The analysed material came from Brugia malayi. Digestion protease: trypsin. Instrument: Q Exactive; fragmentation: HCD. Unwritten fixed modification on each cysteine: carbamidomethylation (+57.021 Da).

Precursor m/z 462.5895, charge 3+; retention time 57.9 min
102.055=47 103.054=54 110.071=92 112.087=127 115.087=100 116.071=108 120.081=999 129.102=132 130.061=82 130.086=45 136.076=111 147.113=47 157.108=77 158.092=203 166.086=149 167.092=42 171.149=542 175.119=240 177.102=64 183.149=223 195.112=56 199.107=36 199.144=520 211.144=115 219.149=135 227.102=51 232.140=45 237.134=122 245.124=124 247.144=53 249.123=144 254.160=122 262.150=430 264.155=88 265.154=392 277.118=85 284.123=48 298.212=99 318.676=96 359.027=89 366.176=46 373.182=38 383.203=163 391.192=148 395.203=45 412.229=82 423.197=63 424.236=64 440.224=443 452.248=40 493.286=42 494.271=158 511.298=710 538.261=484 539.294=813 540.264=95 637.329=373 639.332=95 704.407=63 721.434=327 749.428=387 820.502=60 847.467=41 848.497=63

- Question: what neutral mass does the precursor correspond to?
  1384.747 Da, found by subtracting 1.00728 from the m/z and multiplying the difference by 3.

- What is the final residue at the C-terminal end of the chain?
  R = arginine.

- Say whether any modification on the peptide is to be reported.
  None to report.

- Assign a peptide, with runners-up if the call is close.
  * RPEGVPLVFESR: 99%

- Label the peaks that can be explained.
  120.081 immonium F
539.294 b(5)
511.298 a(5)
538.261 y(4)
440.224 b(4)
262.150 y(2)
749.428 b(7)
637.329 y(5)
721.434 a(7)
175.119 y(1)
183.149 int. PL-CO
158.092 y(1)-NH3
383.203 b(3)
391.192 y(3)
249.123 int. FE-CO
219.149 int. VF-CO
112.087 immonium R-NH3
245.124 y(2)-NH3
237.134 b(2)-NH3
254.160 b(2)
211.144 int. PL
318.676 b(6)^2
277.118 int. FE
412.229 a(4)
157.108 y(1)-H2O
424.236 y(7)^2
848.497 b(8)
423.197 b(4)-NH3
820.502 a(8)
247.144 int. VF
227.102 int. PE
284.123 int. PEG
102.055 immonium E
366.176 b(3)-NH3
847.467 y(7)
373.182 y(3)-H2O
199.107 int. PE-CO